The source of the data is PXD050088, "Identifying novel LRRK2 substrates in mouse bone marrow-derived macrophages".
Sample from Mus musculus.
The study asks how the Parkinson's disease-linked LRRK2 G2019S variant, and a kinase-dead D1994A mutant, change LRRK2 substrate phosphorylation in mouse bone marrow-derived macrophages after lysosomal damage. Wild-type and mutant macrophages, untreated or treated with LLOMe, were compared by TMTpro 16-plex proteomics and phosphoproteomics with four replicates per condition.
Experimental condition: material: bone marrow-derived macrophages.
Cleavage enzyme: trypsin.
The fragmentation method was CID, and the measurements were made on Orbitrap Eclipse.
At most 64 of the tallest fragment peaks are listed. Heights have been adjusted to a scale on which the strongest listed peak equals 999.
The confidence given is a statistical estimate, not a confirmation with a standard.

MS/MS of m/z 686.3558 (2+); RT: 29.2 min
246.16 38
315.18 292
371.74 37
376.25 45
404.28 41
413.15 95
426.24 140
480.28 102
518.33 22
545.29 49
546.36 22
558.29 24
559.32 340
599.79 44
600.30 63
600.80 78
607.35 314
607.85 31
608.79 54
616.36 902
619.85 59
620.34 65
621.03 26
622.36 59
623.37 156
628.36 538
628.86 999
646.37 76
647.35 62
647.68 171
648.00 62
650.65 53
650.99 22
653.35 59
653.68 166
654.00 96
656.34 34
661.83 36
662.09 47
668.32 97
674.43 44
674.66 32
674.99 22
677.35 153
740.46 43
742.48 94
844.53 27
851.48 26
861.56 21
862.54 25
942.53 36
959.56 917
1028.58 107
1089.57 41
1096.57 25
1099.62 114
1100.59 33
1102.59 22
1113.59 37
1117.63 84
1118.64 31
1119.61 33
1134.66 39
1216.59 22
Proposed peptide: [TMTpro]-VNRGLDS[Phospho]AR (0.99)
Modified residues: a TMTpro tag on the N-terminus and phosphorylation on S7 | Calculated mass: 1370.6992 Da | Precursor error: -1.6 ppm | Backbone bonds with an ion: 6 of 8 | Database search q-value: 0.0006 | Organism: Mus musculus | Observed mass: 1370.697 Da | Residues the ladder does not order: G4-L5, A8-R9
Ions assigned: 246.16 y2, 315.18 y3-H3PO4, 404.28 b1, 413.15 y3, 480.28 b6 2+, 518.33 b2, 600.30 y6-H3PO4, 674.43 b3, 677.35 parent-H2O 2+, 844.53 b5, 942.53 b6-NH3, 959.56 b6, 1028.58 b7-H3PO4, 1099.62 b8-H3PO4